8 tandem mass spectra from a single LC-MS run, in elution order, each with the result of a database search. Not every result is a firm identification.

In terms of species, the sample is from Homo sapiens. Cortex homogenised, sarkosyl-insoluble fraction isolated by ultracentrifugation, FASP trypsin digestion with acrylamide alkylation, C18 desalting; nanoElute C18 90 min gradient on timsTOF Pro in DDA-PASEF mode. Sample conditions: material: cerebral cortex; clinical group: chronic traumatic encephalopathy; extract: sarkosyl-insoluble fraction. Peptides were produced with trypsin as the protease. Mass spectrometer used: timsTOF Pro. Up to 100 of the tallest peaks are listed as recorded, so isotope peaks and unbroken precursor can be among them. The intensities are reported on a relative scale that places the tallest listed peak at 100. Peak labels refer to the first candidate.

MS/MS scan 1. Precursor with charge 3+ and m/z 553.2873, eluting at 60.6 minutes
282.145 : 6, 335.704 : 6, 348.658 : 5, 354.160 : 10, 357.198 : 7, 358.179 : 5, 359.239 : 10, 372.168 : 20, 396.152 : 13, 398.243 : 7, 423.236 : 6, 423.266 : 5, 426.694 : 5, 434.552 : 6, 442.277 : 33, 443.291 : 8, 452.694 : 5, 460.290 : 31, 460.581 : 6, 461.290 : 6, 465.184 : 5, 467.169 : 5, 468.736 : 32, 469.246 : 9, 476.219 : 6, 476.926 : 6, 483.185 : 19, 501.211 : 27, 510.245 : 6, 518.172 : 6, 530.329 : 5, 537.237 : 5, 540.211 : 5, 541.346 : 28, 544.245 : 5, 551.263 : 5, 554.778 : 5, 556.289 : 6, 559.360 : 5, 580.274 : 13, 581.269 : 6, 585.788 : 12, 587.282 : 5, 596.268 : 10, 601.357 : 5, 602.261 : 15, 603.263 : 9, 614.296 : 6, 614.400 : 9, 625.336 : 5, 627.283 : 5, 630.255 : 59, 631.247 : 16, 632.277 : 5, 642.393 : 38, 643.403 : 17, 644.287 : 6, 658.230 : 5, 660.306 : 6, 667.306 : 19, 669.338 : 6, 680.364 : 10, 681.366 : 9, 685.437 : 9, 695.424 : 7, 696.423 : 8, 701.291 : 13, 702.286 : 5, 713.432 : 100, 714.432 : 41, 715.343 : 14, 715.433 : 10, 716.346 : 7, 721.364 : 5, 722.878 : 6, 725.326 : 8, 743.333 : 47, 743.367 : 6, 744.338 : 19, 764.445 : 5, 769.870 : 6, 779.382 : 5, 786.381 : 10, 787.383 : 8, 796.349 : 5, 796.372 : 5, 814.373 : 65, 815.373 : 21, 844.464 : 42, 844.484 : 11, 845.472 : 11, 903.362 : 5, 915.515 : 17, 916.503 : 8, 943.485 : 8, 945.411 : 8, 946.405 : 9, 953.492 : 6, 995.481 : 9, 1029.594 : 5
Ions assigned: y3 at 359.239, y4 at 460.290, y5 at 559.360, y6 at 642.393, y7 at 713.432, y8 at 844.464, y9 at 915.515, b3 at 372.168, b4 at 501.211, b5 at 630.255, b6 at 743.333, b7 at 814.373, b8 at 945.411, y4-H2O at 442.277, y5-H2O at 541.346, y7-H2O at 695.424, b3-H2O at 354.160, b6-H2O at 725.326, b7-H2O at 796.372, a5 at 602.261, a6 at 715.343, a7 at 786.381, int(HEE) at 396.152, int(SHEE) at 483.185, y4 13C at 461.290, a5 13C at 603.263, y7 13C at 714.432, y7 13C2 at 715.433, a6 13C at 716.346, b6 13C at 744.338, a7 13C at 787.383, b7 13C at 815.373, y8 13C at 845.472
Match: FSHEEIAMAT(-18.01)VTALR (leaning, 65%); or FSHEEIAMATVT(-18.01)ALR (doubtful, 20%)
Positional isomers that this scan does not fully resolve.
Protein: Fructose-bisphosphate aldolase A (ALDOA, P04075) | Taxon: Homo sapiens

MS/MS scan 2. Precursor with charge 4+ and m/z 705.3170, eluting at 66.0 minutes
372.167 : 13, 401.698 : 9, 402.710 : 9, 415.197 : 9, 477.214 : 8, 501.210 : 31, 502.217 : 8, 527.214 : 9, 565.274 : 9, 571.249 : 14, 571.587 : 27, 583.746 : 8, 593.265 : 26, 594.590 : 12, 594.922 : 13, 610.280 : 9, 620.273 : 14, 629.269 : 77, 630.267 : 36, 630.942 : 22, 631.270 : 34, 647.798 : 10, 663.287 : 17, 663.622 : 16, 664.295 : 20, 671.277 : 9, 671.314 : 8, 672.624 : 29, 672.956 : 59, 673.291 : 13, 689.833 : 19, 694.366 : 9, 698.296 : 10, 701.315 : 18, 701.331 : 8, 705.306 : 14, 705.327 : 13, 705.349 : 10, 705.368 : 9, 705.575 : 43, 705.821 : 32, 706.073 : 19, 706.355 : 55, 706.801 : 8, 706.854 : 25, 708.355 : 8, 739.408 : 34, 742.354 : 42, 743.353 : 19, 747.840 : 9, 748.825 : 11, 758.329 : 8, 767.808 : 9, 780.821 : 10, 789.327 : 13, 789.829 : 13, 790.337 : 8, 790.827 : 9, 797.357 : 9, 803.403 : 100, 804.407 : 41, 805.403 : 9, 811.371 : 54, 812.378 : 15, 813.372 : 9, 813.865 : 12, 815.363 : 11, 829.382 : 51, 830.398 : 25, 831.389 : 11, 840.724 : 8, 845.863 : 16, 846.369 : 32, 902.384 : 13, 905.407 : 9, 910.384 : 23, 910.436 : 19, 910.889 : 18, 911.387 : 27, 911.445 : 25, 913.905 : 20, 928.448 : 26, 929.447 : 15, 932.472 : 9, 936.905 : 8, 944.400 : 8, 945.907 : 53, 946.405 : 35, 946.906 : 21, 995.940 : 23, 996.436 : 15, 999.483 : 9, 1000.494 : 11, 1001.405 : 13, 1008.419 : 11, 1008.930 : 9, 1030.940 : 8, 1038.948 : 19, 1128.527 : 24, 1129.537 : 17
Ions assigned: no ion series assigned
Match: not identified

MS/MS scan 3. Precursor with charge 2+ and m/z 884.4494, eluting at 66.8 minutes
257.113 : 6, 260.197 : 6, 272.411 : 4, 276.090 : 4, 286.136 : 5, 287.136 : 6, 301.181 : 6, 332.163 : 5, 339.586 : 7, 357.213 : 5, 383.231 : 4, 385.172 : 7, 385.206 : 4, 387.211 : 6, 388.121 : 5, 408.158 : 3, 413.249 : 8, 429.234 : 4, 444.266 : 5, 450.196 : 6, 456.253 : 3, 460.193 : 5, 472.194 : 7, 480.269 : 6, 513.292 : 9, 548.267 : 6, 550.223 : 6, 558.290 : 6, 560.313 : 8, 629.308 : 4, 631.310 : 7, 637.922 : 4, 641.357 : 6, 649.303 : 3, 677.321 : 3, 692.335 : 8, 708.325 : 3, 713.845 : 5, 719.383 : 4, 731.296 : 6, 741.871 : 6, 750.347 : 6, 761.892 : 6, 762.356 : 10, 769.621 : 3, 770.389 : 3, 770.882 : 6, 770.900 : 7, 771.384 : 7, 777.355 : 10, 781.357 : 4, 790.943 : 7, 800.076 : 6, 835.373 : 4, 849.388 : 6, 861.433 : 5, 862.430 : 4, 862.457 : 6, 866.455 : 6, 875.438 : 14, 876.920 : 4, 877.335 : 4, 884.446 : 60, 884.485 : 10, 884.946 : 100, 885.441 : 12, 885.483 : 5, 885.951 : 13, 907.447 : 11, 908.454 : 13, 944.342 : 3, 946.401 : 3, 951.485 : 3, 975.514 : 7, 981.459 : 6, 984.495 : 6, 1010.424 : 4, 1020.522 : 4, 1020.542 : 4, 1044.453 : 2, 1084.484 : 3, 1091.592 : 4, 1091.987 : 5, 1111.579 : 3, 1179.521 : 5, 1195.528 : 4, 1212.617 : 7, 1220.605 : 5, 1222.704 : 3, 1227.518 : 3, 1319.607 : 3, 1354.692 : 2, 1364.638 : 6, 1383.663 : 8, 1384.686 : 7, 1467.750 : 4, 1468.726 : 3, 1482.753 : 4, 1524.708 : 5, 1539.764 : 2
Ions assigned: no ion series assigned
Match: no reliable match

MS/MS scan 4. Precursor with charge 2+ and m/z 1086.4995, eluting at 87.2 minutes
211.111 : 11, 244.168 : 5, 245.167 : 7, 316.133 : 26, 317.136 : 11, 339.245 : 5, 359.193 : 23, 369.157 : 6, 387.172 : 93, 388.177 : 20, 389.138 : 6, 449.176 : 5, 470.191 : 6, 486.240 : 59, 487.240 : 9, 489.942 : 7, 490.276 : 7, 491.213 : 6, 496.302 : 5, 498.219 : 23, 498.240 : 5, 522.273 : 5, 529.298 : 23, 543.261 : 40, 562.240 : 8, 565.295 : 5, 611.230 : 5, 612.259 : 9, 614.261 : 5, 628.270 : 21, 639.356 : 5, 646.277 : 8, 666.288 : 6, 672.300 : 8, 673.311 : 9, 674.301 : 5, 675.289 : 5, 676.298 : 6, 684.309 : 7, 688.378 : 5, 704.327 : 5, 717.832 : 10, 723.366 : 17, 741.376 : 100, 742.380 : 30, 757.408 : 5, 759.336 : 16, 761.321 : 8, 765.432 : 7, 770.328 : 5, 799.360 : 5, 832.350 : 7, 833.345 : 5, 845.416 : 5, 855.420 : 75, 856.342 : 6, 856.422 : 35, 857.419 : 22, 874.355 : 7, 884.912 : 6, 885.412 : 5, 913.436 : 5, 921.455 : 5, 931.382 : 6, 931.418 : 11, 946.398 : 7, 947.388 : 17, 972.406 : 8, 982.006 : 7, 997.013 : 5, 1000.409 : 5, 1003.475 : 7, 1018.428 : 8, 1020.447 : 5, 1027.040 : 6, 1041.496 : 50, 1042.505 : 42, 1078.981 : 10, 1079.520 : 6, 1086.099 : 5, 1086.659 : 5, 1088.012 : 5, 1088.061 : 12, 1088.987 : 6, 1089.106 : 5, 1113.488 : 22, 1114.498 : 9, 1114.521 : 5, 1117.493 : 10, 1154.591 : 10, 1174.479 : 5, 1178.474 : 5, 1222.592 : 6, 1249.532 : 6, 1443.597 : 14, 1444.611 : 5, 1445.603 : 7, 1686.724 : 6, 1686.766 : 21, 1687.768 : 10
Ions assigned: y2 at 244.168, y3 at 359.193, y5 at 529.298, y7 at 741.376, y8 at 855.420, y9 at 1041.496, y10 at 1154.591, y16 at 1686.766, b2 at 316.133, b3 at 387.172, b4 at 486.240, b5 at 543.261, b6 at 672.300, b7 at 759.336, b8 at 874.355, b9 at 931.382, b10 at 1018.428, y7-H2O at 723.366, y17-NH3++ at 884.912, b3-H2O at 369.157, b8-H2O at 856.342, b10-H2O at 1000.409, b11-H2O at 1113.488, int(PDGID) at 498.219, b2 13C at 317.136, b3 13C at 388.177, b4 13C at 487.240, y7 13C at 742.380, y8 13C at 856.422, y8 13C2 at 857.419, y17-NH3++ 13C at 885.412, y9 13C at 1042.505, b11-H2O 13C at 1114.498, y16 13C at 1687.768
Match: (+27.99)-C(+71.04)IAVGESDGSIWNPDGIDPK (fairly confident, 90%)
Error: +0.2 ppm | Intensity explained: 65% | Bond coverage: 15 of 19 | Order not fixed by the main ion series: C1-I2, P14-D15, G16-I17, P19-K20

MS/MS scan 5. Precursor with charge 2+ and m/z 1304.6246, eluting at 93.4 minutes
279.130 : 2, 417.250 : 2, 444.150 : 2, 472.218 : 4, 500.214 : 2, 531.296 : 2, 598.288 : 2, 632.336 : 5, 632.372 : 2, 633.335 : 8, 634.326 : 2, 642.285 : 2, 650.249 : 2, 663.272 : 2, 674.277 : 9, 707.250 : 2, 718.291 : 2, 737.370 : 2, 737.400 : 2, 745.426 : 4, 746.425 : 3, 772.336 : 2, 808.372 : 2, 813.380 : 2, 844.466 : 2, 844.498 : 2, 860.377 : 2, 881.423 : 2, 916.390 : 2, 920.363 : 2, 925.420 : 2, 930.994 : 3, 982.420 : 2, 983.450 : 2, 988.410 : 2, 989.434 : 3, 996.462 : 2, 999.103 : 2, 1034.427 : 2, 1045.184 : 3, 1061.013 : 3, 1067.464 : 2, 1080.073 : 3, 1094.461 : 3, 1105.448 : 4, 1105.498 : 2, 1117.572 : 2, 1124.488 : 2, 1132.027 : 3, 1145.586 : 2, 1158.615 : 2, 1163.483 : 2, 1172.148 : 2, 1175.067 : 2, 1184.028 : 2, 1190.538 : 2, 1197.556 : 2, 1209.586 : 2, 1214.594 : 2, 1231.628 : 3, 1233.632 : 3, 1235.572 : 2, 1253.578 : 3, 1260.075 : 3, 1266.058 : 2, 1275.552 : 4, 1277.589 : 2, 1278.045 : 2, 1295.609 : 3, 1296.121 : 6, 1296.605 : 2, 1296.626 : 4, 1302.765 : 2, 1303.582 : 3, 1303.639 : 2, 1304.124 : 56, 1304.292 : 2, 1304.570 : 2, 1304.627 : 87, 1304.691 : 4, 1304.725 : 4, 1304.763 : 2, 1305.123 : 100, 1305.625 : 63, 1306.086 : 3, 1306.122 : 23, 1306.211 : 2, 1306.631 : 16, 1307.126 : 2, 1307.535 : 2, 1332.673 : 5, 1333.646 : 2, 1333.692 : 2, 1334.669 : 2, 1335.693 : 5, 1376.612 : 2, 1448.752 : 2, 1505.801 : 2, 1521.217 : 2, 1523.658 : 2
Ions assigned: y3 at 417.250, y4 at 531.296, y5 at 632.336, y6 at 745.426, y7 at 844.498, y11 at 1231.628, y12 at 1332.673, y22++ at 1190.538, b6 at 674.277, b9 at 1034.427, b10 at 1105.448, b12 at 1275.552, b13 at 1376.612, y11-NH3 at 1214.594, precursor-NH3++ at 1295.609, precursor++ at 1304.124, y5 13C at 633.335, y6 13C at 746.425, precursor-NH3++ 13C at 1296.121, precursor-NH3++ 13C2 at 1296.626, precursor++ 13C at 1304.627
Match: LNEDMAC(+71.04)SVAGITSDANVLTNELR selected as M+1 (leaning, 80%)

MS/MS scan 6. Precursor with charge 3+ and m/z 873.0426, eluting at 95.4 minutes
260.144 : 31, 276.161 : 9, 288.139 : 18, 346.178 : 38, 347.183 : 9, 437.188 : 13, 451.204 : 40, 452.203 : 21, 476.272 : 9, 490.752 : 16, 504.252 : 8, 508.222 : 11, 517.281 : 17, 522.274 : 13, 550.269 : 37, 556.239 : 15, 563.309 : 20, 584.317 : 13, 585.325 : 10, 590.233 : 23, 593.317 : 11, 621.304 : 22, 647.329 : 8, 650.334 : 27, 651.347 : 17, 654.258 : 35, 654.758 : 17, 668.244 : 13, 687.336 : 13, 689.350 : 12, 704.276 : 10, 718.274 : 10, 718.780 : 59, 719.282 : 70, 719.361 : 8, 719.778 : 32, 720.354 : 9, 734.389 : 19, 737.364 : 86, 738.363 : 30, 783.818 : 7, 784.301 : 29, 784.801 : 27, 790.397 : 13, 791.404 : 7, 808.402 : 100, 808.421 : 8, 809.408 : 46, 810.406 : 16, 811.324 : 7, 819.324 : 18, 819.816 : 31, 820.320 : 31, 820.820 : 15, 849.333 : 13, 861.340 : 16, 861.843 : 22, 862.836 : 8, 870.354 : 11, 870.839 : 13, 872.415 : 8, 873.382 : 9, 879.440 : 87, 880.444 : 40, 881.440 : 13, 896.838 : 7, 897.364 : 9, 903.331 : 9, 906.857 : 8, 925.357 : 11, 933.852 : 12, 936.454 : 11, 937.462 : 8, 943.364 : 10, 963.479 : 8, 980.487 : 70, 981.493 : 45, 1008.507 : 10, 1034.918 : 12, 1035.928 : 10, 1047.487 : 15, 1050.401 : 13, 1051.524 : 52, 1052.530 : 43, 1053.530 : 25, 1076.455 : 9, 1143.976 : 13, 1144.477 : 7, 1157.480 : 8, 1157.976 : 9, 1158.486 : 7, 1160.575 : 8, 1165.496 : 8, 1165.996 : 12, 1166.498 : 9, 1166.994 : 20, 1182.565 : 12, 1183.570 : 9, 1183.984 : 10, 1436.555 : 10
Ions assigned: y2 at 276.161, y4 at 476.272, y5 at 563.309, y6 at 650.334, y7 at 737.364, y8 at 808.402, y9 at 879.440, y10 at 980.487, y10++ at 490.752, y11 at 1051.524, y12 at 1182.565, y15++ at 811.324, y21++ at 1165.496, b2 at 288.139, b3 at 451.204, b4 at 550.269, b5 at 621.304, b6 at 734.389, y7-H2O at 719.361, y8-H2O at 790.397, y17-NH3++ at 933.852, a2 at 260.144, a4 at 522.274, int(C(+71.04)YV) at 437.188, int(C(+71.04)YVA) at 508.222, b3 13C at 452.203, y7 13C at 738.363, y8-H2O 13C at 791.404, y8 13C at 809.408, y8 13C2 at 810.406, y9 13C at 880.444, y9 13C2 at 881.440, y10 13C at 981.493, y11 13C at 1052.530, y11 13C2 at 1053.530, y21++ 13C at 1165.996, y21++ 13C2 at 1166.498, y21++ 13C3 at 1166.994, y12 13C at 1183.570
Match: LC(+71.04)YVALDFEQEMATAASSSSLEK and an iron(III) ion in place of three protons (+52.911 Da), position not fixed by the fragments (fairly confident, 90%)

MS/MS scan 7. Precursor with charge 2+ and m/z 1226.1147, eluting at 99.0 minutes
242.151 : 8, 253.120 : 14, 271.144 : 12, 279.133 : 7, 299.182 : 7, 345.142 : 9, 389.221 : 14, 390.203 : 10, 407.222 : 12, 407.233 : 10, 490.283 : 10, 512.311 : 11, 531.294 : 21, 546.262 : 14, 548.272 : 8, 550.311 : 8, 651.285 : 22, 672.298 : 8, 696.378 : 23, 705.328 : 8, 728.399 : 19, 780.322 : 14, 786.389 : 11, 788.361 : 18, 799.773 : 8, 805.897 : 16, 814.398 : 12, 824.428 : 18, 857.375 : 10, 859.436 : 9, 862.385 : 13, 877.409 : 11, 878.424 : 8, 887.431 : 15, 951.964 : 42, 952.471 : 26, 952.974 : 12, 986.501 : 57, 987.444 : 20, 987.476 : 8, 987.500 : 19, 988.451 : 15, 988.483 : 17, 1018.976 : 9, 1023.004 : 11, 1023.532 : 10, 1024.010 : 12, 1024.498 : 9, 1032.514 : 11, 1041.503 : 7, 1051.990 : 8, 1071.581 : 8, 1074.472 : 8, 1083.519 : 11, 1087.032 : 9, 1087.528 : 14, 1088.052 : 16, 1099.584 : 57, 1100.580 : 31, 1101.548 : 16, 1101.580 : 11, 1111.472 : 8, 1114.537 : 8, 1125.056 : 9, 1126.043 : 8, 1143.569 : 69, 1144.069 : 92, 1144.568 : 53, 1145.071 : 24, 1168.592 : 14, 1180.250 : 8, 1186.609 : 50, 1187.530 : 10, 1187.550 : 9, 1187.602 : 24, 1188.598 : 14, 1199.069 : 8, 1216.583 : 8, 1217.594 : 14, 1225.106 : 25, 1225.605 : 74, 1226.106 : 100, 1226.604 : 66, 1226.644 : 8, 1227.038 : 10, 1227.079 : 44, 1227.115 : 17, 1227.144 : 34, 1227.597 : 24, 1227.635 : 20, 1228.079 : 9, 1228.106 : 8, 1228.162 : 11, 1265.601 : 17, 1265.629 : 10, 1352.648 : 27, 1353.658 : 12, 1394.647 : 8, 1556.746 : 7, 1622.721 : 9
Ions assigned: y3 at 407.233, y6 at 696.378, y7 at 824.428, y12 at 1265.629, y13 at 1352.648, b8 at 786.389, b9 at 887.431, b10 at 986.501, b11 at 1099.584, b12 at 1186.609, b16 at 1556.746, y3-H2O at 389.221, y3-NH3 at 390.203, y8-NH3 at 878.424, b12-H2O at 1168.592, a9 at 859.436, precursor-NH3++ at 1217.594, int(EGSA) at 345.142, b10 13C at 987.500, b11 13C at 1100.580, b11 13C2 at 1101.580, y13 13C at 1353.658
Match: LPSGLGC(+71.04)STVLSPEGSAQFAAQIF (fairly confident, 90%)
Error: -0.1 ppm | Intensity explained: 23% | Bond coverage: 9 of 23 | Protein: Bifunctional phosphoribosylaminoimidazole carboxylase/phosphoribosylaminoimidazole succinocarboxamide synthetase (PAICS, P22234) | Taxon: Homo sapiens | Order not fixed by the main ion series: L1-S8, P13-S16, F19-A21, Q22-F24

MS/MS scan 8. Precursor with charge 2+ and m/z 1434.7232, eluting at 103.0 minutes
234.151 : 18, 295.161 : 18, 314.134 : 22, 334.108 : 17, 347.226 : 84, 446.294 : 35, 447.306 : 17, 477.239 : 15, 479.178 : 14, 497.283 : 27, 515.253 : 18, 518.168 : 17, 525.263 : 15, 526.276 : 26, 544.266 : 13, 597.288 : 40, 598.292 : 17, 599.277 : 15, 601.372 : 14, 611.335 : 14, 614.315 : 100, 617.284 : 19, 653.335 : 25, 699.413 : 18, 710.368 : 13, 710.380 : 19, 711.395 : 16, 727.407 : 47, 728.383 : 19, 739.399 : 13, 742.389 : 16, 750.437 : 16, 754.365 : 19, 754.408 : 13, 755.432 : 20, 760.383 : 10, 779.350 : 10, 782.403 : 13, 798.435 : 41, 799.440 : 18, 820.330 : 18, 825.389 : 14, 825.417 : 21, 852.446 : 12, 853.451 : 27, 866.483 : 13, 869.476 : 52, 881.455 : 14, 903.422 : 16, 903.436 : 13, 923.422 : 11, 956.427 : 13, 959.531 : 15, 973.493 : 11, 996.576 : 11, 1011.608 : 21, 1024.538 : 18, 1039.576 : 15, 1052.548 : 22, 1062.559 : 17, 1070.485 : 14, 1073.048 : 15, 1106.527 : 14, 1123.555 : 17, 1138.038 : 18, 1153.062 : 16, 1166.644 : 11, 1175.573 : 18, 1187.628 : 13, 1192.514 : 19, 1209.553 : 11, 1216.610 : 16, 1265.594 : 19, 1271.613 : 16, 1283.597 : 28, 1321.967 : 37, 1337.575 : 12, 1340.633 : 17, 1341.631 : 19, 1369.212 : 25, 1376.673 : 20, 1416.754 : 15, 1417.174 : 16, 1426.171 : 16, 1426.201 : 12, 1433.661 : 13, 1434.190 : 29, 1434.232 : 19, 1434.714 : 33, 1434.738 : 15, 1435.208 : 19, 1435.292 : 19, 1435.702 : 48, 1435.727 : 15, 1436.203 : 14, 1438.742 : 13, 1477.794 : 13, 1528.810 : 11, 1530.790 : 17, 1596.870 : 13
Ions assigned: y3 at 347.226, y4 at 446.294, y5 at 597.288, y6 at 710.380, y7 at 825.389, y9 at 1052.548, y12 at 1283.597, y13 at 1340.633, y25++ at 1271.613, b6 at 614.315, b7 at 727.407, b8 at 798.435, b9 at 869.476, b11 at 1039.576, b15 at 1528.810, y12-H2O at 1265.594, b5-H2O at 525.263, b7-NH3 at 710.368, b9-NH3 at 852.446, precursor-NH3++ at 1426.201, precursor++ at 1434.714, int(LC(+47.98)VI) at 477.239, int(DLC(+47.98)V) at 479.178, y5 13C at 598.292, b8 13C at 799.440, y13 13C at 1341.631, precursor++ 13C at 1435.208, precursor++ 13C2 at 1435.702, precursor++ 13C3 at 1436.203
Match: NLVSEAIAAGIFNDLGSGSNIDLC(+47.98)VISK (fairly confident, 90%)
Error: +3.3 ppm | Intensity explained: 41% | Bond coverage: 14 of 27 | Protein: Proteasome subunit beta type-7 (PSMB7, Q99436) | Taxon: Homo sapiens | Order not fixed by the main ion series: N1-V3, S4-A6, G10-I11, F12-L15, S17-S19, N20-I21, I26-K28